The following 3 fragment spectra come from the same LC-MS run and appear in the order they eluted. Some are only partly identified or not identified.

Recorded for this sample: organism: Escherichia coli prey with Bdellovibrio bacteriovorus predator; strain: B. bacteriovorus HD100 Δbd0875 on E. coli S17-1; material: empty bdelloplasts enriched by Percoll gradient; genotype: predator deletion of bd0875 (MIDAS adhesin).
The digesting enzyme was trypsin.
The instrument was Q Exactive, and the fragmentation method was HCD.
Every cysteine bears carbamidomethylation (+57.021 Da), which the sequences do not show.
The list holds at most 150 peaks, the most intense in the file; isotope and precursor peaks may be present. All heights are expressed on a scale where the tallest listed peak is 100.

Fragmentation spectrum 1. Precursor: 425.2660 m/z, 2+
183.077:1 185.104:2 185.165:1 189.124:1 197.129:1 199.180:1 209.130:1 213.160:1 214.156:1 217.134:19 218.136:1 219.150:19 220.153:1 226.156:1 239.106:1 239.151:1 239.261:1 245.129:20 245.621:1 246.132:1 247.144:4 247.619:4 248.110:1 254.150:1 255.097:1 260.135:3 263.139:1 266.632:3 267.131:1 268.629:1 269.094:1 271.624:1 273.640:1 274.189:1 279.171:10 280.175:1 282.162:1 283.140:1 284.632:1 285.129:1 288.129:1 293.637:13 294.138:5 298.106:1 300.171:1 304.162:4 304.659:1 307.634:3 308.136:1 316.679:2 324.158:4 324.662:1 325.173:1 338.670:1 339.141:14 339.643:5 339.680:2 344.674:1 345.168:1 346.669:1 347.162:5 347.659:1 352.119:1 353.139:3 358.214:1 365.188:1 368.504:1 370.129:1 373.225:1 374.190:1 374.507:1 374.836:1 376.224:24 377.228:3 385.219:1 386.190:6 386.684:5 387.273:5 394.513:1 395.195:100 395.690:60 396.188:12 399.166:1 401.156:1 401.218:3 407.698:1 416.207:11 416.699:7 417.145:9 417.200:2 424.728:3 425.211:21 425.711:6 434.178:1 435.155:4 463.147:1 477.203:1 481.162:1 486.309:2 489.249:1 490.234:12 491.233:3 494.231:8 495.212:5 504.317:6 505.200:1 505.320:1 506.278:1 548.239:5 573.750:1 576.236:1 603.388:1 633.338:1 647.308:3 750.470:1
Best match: VFVKPFL (50%)
Fragment ions:
y3	376.224
a2	219.150
y2	279.171
y4	504.317
b2	247.144
y3 isotope	377.228
y4-H2O	486.309
y5	603.388
y3-H2O	358.214
a2 isotope	220.153
y4 isotope	505.320
y2 isotope	280.175

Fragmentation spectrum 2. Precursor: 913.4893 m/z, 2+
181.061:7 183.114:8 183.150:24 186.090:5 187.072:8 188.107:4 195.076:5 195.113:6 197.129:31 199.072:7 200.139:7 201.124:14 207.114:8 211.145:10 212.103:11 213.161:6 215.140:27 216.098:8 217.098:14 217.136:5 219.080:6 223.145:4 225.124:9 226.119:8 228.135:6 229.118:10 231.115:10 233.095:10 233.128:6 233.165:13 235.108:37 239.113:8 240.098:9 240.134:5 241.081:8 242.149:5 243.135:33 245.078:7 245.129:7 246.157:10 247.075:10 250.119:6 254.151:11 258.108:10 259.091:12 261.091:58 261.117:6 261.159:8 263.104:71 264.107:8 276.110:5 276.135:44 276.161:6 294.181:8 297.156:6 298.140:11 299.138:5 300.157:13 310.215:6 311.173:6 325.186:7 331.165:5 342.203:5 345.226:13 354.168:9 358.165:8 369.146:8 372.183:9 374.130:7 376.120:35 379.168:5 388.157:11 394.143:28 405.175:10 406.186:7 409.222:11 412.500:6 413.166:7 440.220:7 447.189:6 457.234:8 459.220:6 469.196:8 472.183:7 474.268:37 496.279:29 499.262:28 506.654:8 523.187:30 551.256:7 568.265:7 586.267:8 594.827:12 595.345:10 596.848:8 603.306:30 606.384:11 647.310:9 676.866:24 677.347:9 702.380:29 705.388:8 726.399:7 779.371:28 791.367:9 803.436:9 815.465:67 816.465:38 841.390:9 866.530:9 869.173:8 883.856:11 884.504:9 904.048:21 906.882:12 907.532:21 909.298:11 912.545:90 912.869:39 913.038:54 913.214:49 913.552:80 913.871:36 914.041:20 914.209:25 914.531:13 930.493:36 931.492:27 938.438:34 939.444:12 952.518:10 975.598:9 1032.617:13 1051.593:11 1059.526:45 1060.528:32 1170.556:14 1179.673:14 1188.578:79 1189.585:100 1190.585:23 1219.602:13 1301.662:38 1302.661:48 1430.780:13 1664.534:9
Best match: FQEEIFGPVLAVTTFK (80%)
Fragment ions:
b2	276.135
y4	496.279
y11	1179.673
y10	1032.617
b3-NH3	388.157
y5	595.345
b3	405.175
y9	975.598
b5	647.310
y2	294.181

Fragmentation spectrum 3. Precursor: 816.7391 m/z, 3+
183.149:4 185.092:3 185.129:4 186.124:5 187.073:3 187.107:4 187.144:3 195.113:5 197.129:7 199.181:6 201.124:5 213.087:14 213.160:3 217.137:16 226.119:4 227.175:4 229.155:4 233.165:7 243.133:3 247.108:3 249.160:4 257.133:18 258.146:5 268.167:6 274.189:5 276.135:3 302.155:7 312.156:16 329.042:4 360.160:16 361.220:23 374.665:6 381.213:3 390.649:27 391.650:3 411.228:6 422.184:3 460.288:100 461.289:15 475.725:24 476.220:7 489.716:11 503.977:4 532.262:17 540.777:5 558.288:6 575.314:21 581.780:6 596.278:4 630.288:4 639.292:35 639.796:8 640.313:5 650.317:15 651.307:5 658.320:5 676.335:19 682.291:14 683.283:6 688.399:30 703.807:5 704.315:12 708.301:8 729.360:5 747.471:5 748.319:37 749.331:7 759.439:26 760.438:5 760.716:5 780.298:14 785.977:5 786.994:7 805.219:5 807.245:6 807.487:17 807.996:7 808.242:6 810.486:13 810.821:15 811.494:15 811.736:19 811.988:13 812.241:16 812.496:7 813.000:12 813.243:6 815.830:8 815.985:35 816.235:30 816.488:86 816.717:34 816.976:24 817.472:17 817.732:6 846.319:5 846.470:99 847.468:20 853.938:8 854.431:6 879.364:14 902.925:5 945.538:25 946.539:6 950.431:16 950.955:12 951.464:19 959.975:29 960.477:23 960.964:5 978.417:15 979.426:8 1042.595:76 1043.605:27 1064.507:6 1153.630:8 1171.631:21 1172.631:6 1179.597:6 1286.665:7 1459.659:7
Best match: GLMLDPDVVIADEPVSALDVSVR with a calcium ion in place of two protons (+37.947 Da); the site is not settled (90%)
Fragment ions:
y4	460.288
y8	846.470
y10	1042.595
y6	688.399
y18^2	959.975
y10 isotope	1043.605
y7	759.439
y9	945.538
y3	361.220
y18^2 isotope	960.477
y11	1171.631
y5	575.314
y8 isotope	847.468
y18-NH3^2	951.464
int MLD	360.160
a9	950.431
b9	978.417
y4 isotope	461.289
int DP	213.087
b8	879.364
b7	780.298
y11-H2O	1153.630
b9 isotope	979.426
int PV	197.129
b3	302.155
y12	1286.665
y9 isotope	946.539
y5-NH3	558.288
y11 isotope	1172.631
y17-NH3^2	902.925
y7 isotope	760.438
y2	274.189
int VSA	258.146
int IA	185.129
int VS	187.107
int AD	187.073
int DP-CO	185.092
int VI	213.160